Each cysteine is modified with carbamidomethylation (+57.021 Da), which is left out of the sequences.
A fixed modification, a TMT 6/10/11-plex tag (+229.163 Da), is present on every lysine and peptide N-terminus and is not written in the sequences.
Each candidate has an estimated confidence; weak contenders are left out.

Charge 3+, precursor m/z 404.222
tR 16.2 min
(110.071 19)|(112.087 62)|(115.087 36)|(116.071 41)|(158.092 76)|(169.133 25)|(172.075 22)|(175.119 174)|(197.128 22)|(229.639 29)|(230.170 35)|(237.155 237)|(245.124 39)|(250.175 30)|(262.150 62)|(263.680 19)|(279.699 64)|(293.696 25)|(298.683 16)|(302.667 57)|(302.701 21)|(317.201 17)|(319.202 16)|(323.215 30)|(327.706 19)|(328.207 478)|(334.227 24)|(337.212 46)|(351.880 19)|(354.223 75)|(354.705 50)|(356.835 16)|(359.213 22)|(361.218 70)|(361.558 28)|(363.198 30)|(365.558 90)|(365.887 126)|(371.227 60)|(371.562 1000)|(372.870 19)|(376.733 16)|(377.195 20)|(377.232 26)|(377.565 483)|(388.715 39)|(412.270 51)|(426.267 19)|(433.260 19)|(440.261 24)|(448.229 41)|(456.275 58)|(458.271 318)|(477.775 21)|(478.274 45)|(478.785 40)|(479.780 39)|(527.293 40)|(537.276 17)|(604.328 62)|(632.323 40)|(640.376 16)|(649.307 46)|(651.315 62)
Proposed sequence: SRLS(+79.97)PVSR
How sure: firm, 99%
Modifications: phosphorylation on S4 | Elemental formula: C45[13C]4H89N15[15N]O17P | Intensity explained: 59% | Cleavages seen: 7 of 7 | Protein: RNA binding motif protein 4.2 (rbm4.2, Q803F7) | Position in protein: 356-363 | Taxon: Danio rerio | Residues whose order the peaks leave open: none
Peaks accounted for: precursor-H3PO4 3+ = 371.562; b4-H3PO4 2+ = 328.207; y4 = 458.271; b2 2+ = 237.155; y1 = 175.119; y1-NH3 = 158.092; y3 = 361.218; y2 = 262.150; imm R-NH3 = 112.087; b2-NH3 = 456.275; y5-H3PO4 = 527.293; y2-NH3 = 245.124; whole tag = 230.170; y4 2+ = 229.639; b3 2+ = 293.696; PV-CO internal = 169.133; y4-H2O = 440.261; PV internal = 197.128; b4 2+ = 377.195; b6-H3PO4 2+ = 426.267; b1 = 317.201; y6-H3PO4 = 640.376; b5-H3PO4 2+ = 376.733

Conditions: Sampled organism(s): Danio rerio. Recorded for this sample: material: liver; extract: IMAC phosphopeptide enrichment; tmt mix: wild type and elovl6 knockout livers. Digest: trypsin. The instrument in this experiment was Q Exactive Plus; ions were fragmented by HCD.